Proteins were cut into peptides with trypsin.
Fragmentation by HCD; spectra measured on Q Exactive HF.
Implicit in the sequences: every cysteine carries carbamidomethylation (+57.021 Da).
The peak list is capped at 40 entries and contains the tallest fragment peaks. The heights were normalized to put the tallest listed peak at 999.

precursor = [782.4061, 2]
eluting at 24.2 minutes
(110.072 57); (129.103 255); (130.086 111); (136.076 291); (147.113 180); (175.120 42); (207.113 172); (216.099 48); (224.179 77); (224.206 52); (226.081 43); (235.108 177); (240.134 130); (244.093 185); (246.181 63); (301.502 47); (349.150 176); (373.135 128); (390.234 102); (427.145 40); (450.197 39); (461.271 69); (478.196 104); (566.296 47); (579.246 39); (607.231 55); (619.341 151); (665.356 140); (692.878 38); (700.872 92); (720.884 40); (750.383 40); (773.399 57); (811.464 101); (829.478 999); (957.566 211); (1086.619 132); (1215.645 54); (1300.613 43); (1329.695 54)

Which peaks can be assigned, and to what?
y1 +K at 147.11, y2 +V at 246.18, y4 +GS at 390.23, y5 +A at 461.27, y7 +GT at 619.34, y9 +PL at 829.48, y10 +K at 957.57, y11 +E at 1086.62, y13 +NE at 1329.70, y13²⁺ at 665.36, y14²⁺ +A at 700.87, b2 +YA at 235.11, b3 +N at 349.15, b4 +E at 478.20, b5 +E at 607.23, y1-H2O at 129.10, y1-NH3 at 130.09, y9-H2O at 811.46, b13-H2O at 1300.61, a2 at 207.11, a4 at 450.20, precursor-H2O²⁺ at 773.40, AGS internal at 216.10, NE-H2O internal at 226.08, NE internal at 244.09, NEE internal at 373.14, Y immonium at 136.08

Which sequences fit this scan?
YANEEKPLGTAGSVK (confident, 99%)

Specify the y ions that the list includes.
y1, y2, y4, y5, y7, y9, y10, y11, y13 and y14.

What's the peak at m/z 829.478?
m/z 829.478: y9, the last 9 residues (PLGTAGSVK), charge 1+.

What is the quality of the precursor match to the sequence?
The calculated value is m/z 782.4043, and the resulting error is +2.3 ppm.